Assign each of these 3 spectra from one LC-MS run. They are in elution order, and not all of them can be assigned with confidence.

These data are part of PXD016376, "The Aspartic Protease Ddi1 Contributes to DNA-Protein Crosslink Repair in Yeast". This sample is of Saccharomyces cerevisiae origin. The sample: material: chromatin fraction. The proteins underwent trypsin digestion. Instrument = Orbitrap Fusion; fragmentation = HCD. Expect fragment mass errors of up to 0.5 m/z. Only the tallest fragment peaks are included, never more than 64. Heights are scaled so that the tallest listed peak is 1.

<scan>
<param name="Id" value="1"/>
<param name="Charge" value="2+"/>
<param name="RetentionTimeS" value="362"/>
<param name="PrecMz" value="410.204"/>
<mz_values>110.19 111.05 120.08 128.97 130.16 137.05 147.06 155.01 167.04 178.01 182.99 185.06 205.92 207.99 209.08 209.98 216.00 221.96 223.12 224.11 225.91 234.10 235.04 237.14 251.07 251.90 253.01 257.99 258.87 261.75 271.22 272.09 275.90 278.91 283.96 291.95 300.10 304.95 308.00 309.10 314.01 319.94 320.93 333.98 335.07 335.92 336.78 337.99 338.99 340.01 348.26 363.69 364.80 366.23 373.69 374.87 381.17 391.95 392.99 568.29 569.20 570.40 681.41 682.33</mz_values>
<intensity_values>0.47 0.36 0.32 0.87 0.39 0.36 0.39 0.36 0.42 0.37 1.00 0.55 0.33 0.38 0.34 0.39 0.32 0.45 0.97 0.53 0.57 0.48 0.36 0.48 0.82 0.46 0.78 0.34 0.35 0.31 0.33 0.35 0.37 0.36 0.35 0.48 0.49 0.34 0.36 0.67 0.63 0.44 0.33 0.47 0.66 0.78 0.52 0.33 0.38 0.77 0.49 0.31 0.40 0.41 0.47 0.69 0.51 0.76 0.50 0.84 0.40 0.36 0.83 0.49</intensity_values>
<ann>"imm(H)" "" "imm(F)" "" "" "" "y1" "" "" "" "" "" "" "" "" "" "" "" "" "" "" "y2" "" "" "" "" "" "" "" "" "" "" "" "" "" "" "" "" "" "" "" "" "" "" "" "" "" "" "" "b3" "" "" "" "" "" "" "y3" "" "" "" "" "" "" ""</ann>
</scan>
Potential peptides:
- SDHVFSK [probable, 90%]
Mods: none; Calculated monoisotopic mass: 818.3923 Da; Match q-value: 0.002; Protein match: Ribosome assembly protein 3 (RSA3, Q05942); Order taken from the database: S1-H3

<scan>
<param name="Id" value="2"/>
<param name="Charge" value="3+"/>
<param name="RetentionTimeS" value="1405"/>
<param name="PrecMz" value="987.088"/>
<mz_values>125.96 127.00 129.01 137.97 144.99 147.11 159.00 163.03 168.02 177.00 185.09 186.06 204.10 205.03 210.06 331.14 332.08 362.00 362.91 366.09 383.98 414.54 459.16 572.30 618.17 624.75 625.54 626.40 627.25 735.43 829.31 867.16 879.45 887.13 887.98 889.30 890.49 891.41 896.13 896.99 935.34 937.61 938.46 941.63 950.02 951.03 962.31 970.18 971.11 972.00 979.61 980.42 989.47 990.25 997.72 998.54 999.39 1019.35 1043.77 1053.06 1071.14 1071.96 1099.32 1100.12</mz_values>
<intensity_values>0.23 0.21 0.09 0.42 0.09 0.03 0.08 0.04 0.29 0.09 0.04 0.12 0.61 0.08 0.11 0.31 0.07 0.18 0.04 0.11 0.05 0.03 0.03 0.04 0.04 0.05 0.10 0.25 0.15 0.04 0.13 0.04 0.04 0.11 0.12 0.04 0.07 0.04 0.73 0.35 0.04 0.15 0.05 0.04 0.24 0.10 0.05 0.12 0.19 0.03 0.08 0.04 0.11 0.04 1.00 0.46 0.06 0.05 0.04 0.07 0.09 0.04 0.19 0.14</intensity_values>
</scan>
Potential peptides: not identified

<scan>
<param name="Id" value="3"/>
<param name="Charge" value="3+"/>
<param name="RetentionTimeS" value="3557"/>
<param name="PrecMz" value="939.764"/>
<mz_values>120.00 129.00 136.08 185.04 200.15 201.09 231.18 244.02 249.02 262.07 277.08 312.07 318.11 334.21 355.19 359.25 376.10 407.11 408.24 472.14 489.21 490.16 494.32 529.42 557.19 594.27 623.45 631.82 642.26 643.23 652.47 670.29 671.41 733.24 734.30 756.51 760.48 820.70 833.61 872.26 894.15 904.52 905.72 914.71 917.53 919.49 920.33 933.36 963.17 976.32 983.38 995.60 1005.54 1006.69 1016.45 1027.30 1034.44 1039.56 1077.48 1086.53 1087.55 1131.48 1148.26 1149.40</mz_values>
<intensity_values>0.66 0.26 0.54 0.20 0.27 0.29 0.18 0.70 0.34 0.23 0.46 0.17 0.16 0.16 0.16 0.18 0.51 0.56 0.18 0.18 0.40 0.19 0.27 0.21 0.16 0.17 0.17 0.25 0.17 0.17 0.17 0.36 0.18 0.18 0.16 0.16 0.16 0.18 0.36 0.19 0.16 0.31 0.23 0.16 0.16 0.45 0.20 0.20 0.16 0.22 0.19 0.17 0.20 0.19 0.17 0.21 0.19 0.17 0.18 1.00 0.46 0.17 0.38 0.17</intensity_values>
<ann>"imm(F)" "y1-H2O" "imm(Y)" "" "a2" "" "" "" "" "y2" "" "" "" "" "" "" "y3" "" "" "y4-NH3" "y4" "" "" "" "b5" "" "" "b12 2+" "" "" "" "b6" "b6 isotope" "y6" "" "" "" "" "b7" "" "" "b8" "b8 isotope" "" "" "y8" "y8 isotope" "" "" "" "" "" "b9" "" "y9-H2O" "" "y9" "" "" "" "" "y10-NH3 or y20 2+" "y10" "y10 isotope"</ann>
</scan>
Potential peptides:
- KVESILYATAEGFEMNDGEDELNDK [confident, 99%]
Mods: none; Calculated monoisotopic mass: 2816.2698 Da; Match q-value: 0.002; Protein match: Protein BIM1 (BIM1, P40013); Order taken from the database: K1-I5, A10-G12, F13-M15, G18-E19, D20-E21, D24-K25